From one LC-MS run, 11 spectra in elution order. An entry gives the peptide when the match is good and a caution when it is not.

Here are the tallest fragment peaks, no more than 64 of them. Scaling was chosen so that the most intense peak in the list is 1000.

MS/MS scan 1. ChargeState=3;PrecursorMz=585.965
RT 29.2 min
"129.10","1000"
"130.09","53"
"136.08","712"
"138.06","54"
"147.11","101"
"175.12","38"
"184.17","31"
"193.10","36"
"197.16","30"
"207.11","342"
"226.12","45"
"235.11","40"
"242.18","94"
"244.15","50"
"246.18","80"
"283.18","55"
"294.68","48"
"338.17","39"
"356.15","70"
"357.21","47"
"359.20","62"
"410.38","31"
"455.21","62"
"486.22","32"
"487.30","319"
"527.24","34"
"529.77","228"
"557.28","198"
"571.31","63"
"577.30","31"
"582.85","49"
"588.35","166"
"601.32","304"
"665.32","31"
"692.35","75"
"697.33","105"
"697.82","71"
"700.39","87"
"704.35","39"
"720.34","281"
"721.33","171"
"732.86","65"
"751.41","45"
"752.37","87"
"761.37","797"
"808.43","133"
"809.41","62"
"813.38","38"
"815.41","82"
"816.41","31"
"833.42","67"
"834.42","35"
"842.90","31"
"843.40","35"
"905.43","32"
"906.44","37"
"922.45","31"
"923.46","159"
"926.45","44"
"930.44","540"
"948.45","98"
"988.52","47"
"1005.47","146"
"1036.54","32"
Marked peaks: 147.11 y1; 487.30 y4; 244.15 y4 2+; 588.35 y5; 294.68 y5 2+; 751.41 y6; 808.43 y7; 923.46 y8; 1036.54 y9; 557.28 b5; 720.34 b6; 833.42 b7; 948.45 b8; 1005.47 b9; 129.10 y1-H2O; 130.09 y1-NH3; 905.43 y8-H2O; 906.44 y8-NH3; 815.41 b7-H2O; 816.41 b7-NH3; 930.44 b8-H2O; 692.35 a6; 136.08 imm. Y
Potential peptides:
#1 RQTNGYLN(deam)GYTPSRK, confident
PTMs: deamidation on N8
Organism: Mus musculus
Stretches of unproven order: R1-G5, P12-R14

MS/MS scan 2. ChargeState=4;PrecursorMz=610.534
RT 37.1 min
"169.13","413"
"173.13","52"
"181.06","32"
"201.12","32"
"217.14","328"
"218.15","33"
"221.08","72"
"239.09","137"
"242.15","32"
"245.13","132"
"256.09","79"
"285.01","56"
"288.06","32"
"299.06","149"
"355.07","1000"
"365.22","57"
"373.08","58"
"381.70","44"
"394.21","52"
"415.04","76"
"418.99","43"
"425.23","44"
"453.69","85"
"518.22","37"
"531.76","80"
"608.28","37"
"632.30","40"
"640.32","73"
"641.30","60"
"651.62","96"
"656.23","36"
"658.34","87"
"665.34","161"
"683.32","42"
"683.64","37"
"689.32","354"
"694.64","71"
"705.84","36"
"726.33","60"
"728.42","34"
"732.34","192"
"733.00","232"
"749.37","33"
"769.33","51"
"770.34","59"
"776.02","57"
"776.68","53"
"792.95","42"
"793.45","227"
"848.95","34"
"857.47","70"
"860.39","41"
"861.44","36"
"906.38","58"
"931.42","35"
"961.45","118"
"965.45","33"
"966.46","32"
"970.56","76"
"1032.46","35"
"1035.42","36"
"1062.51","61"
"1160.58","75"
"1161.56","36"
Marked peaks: none
Potential peptides: no reliable match

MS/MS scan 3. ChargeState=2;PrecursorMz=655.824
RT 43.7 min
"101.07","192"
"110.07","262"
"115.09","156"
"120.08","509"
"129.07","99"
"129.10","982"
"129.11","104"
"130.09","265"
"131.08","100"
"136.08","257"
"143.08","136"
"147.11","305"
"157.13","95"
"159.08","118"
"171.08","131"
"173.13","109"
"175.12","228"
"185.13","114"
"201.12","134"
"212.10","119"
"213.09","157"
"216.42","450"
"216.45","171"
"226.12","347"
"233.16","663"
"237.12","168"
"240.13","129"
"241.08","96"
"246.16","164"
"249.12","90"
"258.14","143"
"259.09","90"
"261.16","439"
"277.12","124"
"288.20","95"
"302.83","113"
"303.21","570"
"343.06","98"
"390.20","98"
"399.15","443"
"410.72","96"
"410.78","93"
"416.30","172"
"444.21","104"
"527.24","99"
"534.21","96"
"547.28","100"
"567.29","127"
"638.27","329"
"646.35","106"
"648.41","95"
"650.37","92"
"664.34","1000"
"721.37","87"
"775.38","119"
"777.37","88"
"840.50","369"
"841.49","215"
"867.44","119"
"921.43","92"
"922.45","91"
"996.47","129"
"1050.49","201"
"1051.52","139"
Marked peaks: 147.11 y1; 303.21 y2; 416.30 y3; 567.29 y4; 664.34 y5; 1050.49 y8; 261.16 b2; 390.20 b3; 129.10 y1-H2O; 130.09 y1-NH3; 775.38 y6-NH3; 233.16 a2; 101.07 imm. Q; 120.08 imm. F; 129.11 imm. R
Potential peptides:
#1 IFEEQPC(triox)LRK, fairly confident
PTMs: trioxidation on C7
Organism: Mus musculus
Stretches of unproven order: I1-F2, E4-Q5

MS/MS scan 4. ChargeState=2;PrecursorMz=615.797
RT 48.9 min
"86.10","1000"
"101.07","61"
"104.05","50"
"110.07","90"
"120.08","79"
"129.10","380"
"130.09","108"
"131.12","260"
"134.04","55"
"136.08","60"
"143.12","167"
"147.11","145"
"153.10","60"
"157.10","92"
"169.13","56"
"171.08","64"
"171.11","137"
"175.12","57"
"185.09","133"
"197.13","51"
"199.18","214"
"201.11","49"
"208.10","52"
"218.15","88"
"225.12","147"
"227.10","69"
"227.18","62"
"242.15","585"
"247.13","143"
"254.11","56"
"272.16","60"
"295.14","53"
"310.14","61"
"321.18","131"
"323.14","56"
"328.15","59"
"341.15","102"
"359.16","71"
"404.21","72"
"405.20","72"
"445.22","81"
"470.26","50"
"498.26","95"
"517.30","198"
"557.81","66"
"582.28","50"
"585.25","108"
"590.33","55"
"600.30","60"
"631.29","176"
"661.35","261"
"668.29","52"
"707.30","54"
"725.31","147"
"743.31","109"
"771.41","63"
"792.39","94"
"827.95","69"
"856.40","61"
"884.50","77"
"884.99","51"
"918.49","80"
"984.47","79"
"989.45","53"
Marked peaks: 134.04 y1; 247.13 y2; 405.20 y4; 631.29 y6; 989.45 y10; 242.15 b2; 600.30 b6; 984.47 b10; 225.12 b2-NH3; 582.28 b6-H2O; 272.16 int. TGL; 310.14 int. PET-H2O; 328.15 int. PET; 359.16 int. PSSS; 498.26 int. PETGL; 585.25 int. PSSSPE; 86.10 imm. L/I; 101.07 imm. Q
Potential peptides:
#1 LQPSSSPETGLD, leaning

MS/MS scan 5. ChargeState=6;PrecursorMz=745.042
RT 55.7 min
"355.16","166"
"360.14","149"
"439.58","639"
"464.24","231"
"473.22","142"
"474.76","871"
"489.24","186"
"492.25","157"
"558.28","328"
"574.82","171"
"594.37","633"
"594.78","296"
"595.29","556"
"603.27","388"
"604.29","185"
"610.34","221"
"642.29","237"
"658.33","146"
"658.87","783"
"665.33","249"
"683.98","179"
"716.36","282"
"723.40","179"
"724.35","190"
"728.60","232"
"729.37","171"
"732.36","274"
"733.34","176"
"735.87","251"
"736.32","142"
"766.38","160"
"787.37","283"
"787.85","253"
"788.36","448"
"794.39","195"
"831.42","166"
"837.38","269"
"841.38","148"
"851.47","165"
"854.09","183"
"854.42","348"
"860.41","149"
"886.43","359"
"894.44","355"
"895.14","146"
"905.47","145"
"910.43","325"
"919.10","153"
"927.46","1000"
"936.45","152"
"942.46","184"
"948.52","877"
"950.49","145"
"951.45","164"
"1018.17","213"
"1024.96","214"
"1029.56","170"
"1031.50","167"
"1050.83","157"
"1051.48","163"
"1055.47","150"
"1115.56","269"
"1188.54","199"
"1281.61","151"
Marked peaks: 594.37 y5; 851.47 y7; 948.52 y8; 474.76 y8 2+; 574.82 y10 2+; 610.34 y11 2+; 658.87 y12 2+; 439.58 y12 3+; 723.40 y13 2+; 716.36 y20 3+; 360.14 b3; 473.22 b4; 919.10 b23 3+; 951.45 b24 3+; 355.16 int. PQE; 492.25 int. PPPAE
Potential peptides:
#1 TEELKPQVEEKHLEELEEKSAT(ph)PPPAEPASLPQEPPKPR, tentative
#2 TEELKPQVEEKHLEELEEKS(ph)ATPPPAEPASLPQEPPKPR, doubtful
#3 T(ph)EELKPQVEEKHLEELEEKSATPPPAEPASLPQEPPKPR, doubtful
Localization is not certain.

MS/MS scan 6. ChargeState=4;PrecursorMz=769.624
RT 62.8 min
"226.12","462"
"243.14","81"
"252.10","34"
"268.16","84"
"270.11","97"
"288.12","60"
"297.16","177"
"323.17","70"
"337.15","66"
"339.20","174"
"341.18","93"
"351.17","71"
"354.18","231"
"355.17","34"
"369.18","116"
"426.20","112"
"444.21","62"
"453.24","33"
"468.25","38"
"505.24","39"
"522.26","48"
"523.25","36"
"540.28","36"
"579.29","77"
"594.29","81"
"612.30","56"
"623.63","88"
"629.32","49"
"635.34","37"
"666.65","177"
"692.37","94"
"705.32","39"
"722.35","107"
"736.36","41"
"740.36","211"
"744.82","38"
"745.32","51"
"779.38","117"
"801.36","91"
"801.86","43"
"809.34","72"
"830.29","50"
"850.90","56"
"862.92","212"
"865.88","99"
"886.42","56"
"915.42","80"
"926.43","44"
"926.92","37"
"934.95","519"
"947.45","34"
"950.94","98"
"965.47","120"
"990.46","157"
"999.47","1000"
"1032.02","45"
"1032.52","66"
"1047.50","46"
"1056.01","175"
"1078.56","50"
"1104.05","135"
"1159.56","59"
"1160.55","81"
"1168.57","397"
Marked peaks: 745.32 y11 2+; 809.34 y12 2+; 865.88 y13 2+; 915.42 y14 2+; 950.94 y15 2+; 999.47 y16 2+; 666.65 y16 3+; 1056.01 y17 2+; 1168.57 y19 2+; 779.38 y19 3+; 288.12 b3; 444.21 b5; 612.30 b7; 740.36 b8; 965.47 b10; 1078.56 b11; 990.46 y16-H2O 2+; 1047.50 y17-NH3 2+; 1159.56 y19-H2O 2+; 270.11 b3-H2O; 369.18 b4-H2O; 426.20 b5-H2O; 523.25 b6-H2O; 594.29 b7-H2O; 722.35 b8-H2O; 947.45 b10-H2O; 226.12 int. QP; 268.16 int. PAV; 297.16 int. PAQ; 339.20 int. PQL; 341.18 int. SVGP; 354.18 int. QPQ; 522.26 int. PAQPQ
Potential peptides:
#1 EASVGPAQPQLPAVLQESRTSVSSC(gsh)TK, doubtful

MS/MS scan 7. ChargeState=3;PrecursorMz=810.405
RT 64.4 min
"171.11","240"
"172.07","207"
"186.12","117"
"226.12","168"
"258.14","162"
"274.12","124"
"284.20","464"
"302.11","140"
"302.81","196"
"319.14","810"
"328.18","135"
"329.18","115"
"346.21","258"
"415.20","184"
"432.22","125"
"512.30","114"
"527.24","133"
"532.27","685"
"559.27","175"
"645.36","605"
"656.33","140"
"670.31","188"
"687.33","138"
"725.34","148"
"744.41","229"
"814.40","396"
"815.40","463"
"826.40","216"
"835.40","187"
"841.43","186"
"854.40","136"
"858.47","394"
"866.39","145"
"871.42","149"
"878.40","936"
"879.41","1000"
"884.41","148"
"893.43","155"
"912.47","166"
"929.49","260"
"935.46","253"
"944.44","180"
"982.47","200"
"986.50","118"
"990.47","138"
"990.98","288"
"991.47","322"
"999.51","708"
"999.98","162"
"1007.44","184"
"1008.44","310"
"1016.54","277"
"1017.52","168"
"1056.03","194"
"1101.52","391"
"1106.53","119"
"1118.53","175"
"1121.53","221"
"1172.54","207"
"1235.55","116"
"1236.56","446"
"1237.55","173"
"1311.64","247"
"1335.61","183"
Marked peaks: 346.21 y3; 532.27 y5; 645.36 y6; 841.43 y8; 912.47 y9; 999.51 y10; 1311.64 y13; 656.33 y13 2+; 835.40 y16 2+; 935.46 y18 2+; 1056.03 y20 2+; 172.07 b2; 319.14 b3; 432.22 b4; 1118.53 b10; 258.14 y2-NH3; 329.18 y3-NH3; 982.47 y10-NH3; 826.40 y16-H2O 2+; 990.47 y19-H2O 2+; 990.98 y19-NH3 2+; 302.11 b3-NH3; 415.20 b4-NH3; 986.50 b9-NH3; 1101.52 b10-NH3; 884.41 b17-NH3 2+; 171.11 int. LG
Potential peptides:
#1 NGFIQSLKDDPSQSAN(-nh3)VLGEAQK, tentative
#2 NGFIQSLKDDPSQ(-nh3)SANVLGEAQK, doubtful
Localization is not certain.

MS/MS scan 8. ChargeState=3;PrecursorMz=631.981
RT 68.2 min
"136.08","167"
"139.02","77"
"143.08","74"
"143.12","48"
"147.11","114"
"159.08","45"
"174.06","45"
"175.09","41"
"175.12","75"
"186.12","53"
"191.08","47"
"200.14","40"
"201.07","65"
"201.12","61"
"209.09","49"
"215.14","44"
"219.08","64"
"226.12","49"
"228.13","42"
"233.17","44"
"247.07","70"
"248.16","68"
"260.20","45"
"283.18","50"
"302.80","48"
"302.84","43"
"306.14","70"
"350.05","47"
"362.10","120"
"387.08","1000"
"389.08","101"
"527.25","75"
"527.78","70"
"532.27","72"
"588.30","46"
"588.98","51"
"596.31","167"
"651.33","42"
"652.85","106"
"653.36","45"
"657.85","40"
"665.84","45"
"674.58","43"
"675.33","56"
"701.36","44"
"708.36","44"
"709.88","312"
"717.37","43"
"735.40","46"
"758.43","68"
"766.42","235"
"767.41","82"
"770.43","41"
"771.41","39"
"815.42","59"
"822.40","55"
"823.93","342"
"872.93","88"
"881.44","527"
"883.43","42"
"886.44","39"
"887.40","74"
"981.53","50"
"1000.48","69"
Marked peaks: 175.12 y1; 735.40 y5; 527.78 y7 2+; 596.31 y8 2+; 652.85 y9 2+; 709.88 y10 2+; 766.42 y11 2+; 823.93 y12 2+; 881.44 y13 2+; 247.07 b2; 362.10 b3; 701.36 y10-NH3 2+; 815.42 y12-NH3 2+; 872.93 y13-NH3 2+; 219.08 a2; 200.14 int. LN-CO; 228.13 int. LN; 136.08 imm. Y
Potential peptides:
#1 MDDLNLHYRFLNWR as its M+1 isotope, confident
PTMs: none
Organism: Mus musculus
Stretches of unproven order: Y8-R9, F10-W13

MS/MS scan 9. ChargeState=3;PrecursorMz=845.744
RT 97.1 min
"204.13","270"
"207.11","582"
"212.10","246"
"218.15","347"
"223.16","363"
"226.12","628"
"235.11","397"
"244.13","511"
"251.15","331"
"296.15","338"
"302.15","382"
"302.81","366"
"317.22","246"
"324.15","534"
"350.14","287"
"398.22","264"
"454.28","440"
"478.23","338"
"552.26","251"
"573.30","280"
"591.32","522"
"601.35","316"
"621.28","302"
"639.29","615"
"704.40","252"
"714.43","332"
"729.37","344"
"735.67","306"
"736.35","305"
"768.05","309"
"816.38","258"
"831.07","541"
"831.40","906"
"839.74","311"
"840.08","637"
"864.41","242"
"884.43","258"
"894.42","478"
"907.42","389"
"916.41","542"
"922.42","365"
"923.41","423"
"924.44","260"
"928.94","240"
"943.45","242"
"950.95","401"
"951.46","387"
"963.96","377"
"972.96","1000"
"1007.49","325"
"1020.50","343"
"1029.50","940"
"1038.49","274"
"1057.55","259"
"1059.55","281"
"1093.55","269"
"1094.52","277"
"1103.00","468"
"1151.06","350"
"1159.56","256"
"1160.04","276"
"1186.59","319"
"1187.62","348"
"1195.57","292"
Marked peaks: 218.15 y2; 916.41 y16 2+; 972.96 y17 2+; 1029.50 y18 2+; 1093.55 y19 2+; 729.37 y19 3+; 1151.06 y20 2+; 1186.59 y21 2+; 235.11 b2; 350.14 b3; 478.23 b4; 591.32 b5; 704.40 b6; 1038.49 b18 2+; 1103.00 b19 2+; 1159.56 b20 2+; 907.42 y16-H2O 2+; 963.96 y17-H2O 2+; 1020.50 y18-H2O 2+; 573.30 b5-H2O; 207.11 a2; 839.74 precursor-H2O 3+; 840.08 precursor-NH3 3+
Potential peptides:
#1 YADKLIAEGTVTLQEFEEEIAK + a calcium ion in place of two protons (+37.947 Da) (site open), tentative

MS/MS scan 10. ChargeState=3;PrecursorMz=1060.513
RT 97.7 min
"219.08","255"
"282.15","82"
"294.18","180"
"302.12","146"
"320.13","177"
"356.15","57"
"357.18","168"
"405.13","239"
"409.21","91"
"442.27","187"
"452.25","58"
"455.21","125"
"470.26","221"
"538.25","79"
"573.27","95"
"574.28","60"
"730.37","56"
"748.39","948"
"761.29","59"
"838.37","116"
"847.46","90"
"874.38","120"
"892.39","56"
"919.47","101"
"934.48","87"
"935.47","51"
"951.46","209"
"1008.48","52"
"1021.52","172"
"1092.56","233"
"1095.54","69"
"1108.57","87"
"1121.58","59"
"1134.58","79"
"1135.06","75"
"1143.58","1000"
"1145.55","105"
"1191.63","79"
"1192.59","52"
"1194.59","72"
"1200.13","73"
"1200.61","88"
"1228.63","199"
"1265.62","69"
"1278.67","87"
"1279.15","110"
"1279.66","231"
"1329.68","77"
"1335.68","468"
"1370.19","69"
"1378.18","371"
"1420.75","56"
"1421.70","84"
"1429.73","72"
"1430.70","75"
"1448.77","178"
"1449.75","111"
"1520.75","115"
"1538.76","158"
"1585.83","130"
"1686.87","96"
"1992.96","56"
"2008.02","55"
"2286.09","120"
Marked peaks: 294.18 y2; 409.21 y3; 538.25 y4; 748.39 y6; 847.46 y7; 934.48 y8; 1021.52 y9; 1092.56 y10; 1191.63 y11; 1278.67 y12; 1335.68 y13; 1448.77 y14; 1585.83 y15; 1686.87 y16; 1143.58 y21 2+; 1200.13 y22 2+; 1228.63 y23 2+; 1279.15 y24 2+; 1329.68 y25 2+; 1378.18 y26 2+; 219.08 b2; 320.13 b3; 892.39 b9; 730.37 y6-H2O; 1135.06 y21-NH3 2+; 302.12 b3-H2O; 405.13 b4-H2O; 761.29 b8-H2O; 874.38 b9-H2O; 356.15 int. PEE; 357.18 int. PTTG; 455.21 int. PLED; 470.26 int. PTTGI; 1279.66 y24 2+ M+1
Potential peptides:
#1 SMTCPTTGIPEEMLTHIGSVASSVPLEDFK as its M+2 isotope, confident
PTMs: none
Organism: Mus musculus
Stretches of unproven order: S1-M2, P10-L14, P25-L26, F29-K30

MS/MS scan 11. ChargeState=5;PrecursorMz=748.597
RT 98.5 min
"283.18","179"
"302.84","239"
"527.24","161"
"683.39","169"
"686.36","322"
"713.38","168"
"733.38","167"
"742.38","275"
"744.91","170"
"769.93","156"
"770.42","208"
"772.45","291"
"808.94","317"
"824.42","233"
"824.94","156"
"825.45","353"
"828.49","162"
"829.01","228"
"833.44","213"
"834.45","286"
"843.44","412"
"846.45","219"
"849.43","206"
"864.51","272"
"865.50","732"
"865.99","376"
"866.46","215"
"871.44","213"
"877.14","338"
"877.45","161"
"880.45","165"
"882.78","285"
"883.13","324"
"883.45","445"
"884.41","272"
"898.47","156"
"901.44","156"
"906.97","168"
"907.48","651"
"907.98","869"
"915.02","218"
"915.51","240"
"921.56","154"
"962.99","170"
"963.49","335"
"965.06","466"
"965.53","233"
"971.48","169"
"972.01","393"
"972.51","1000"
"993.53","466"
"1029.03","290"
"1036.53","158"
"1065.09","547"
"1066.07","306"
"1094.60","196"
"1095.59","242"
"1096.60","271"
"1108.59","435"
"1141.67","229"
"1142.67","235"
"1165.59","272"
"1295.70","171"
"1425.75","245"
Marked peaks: 808.94 y13 2+; 865.50 y14 2+; 915.02 y15 2+; 1065.09 y18 2+; 1108.59 y19 2+; 1165.59 y20 2+; 882.78 y24 3+; 683.39 b6; 846.45 b7; 993.53 b8; 686.36 y11-NH3 2+; 965.53 a8
Potential peptides:
#1 LLEDLVYFVTGGTNSGQDVLEVVFSKPNRERQK as its M+1 isotope, fairly confident
PTMs: none
Organism: Mus musculus
Stretches of unproven order: L1-V6, T10-T13, G16-D18, E21-K33

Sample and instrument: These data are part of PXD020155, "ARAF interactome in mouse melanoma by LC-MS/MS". Organism(s): Mus musculus. Experimental condition: strain: NRAS-mutated mouse melanoma cells; material: cultured melanoma cells; medium: HAM F-12 with 10% fetal bovine serum; extract: anti-ARAF immunoprecipitation, on-bead tryptic digest. The sample was digested using trypsin. Spectra were recorded on Q Exactive HF-X using HCD fragmentation.